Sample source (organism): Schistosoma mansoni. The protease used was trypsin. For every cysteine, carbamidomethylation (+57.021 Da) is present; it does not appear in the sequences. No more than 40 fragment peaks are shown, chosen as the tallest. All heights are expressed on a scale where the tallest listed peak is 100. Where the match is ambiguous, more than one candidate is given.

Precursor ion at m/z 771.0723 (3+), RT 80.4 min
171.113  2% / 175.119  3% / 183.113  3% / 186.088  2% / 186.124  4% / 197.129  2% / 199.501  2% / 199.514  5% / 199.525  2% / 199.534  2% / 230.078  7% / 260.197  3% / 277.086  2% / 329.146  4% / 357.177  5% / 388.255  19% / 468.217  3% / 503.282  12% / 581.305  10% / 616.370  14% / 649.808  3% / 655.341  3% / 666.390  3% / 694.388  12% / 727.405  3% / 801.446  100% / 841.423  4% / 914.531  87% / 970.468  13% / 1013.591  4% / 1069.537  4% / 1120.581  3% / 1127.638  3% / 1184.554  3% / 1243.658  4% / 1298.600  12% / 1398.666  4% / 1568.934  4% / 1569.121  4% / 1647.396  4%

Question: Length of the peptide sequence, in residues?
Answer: A total of 21 residues.

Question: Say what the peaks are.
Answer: y2 +LK 260.197, y4 +GA 388.255, y5 +D 503.282, y6 +L 616.370, y8 +GQ 801.446, y9 +L 914.531, y10 +V 1013.591, y11 +N 1127.638, b4 468.217, b5 +L 581.305, b6 +I 694.388, b7 +M[Oxidation] 841.423, b8 +E 970.468, b9 +V 1069.537, b10 +D 1184.554, b11 +N 1298.600, b11(2+) 649.808, y7-17 727.405, a6 666.390, int(LG) 171.113, int(GQ) 186.088, int(DN) 230.078, int(M[Oxidation]E) 277.086, int(VDN) 329.146, int(QLD) 357.177

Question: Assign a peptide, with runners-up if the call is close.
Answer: DKSHLIM[Oxidation]EVDNVLGQLDGALK
Match confidence: almost certain, 99%
Alternative assignments: none

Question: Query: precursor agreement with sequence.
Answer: The mass error is +2.6 ppm, as the calculated m/z is 771.0703.

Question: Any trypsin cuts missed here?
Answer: 1, on the C-terminal side of K2.

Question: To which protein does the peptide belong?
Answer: Paramyosin (P06198), residues 136 to 156 (shared; other genes: 1).

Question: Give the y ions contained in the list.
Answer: y2, y4, y5, y6, y8, y9, y10 and y11.